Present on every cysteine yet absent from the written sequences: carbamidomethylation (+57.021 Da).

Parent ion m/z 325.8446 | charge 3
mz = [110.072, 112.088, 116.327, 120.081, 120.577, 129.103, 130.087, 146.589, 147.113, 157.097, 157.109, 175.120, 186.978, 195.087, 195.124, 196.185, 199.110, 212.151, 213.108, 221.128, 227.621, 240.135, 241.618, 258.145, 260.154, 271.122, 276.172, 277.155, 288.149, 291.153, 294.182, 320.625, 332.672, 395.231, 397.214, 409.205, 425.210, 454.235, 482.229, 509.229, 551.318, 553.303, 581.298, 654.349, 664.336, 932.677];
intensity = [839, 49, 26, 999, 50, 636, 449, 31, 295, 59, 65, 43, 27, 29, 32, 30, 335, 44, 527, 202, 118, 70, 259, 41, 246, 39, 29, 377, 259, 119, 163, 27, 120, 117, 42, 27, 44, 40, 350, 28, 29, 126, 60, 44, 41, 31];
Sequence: RMHGVTFK (0.99)
Modified residues: none
Chemical formula: C43H70N14O10S
Calculated mass: 974.5120 Da
Matched intensity: 85%
Bond coverage: 6 of 7
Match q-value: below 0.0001
From protein: 60s ribosomal protein (NCU08344, Q7RW15)
Position in protein: 30-37
Protein's organism: Neurospora crassa
Residues the ladder does not order: R1-M2
Explained peaks: immonium H (110.072); immonium R-NH3 (112.088); immonium F (120.081); y1-H2O (129.103); y1-NH3 (130.087); y1 (147.113); internal GV (157.097); internal HG (195.087); b3++ (213.108); internal GVT-H2O (240.135); b4++ (241.618); internal GVT (258.145); a2 (260.154); b2-NH3 (271.122); y2-H2O (276.172); y2-NH3 (277.155); b2 (288.149); b5++ (291.153); y2 (294.182); b6-H2O++ (332.672); y3 (395.231); a3 (397.214); b3 (425.210); a4 (454.235); b4 (482.229); y5 (551.318); a5 (553.303); b5 (581.298); b6-H2O (664.336)

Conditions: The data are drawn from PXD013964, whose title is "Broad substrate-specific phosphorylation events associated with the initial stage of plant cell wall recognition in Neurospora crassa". The specimen is from Neurospora crassa. Sample conditions: strain: FGSC 2489; genotype: wild type; medium: Vogel's salts, pre-grown on 2% sucrose; treatment: D-galacturonic acid + L-rhamnose; dose: 1 mM each; time: 2 minute. The protein sample was treated with trypsin for digestion. Spectra from Q Exactive.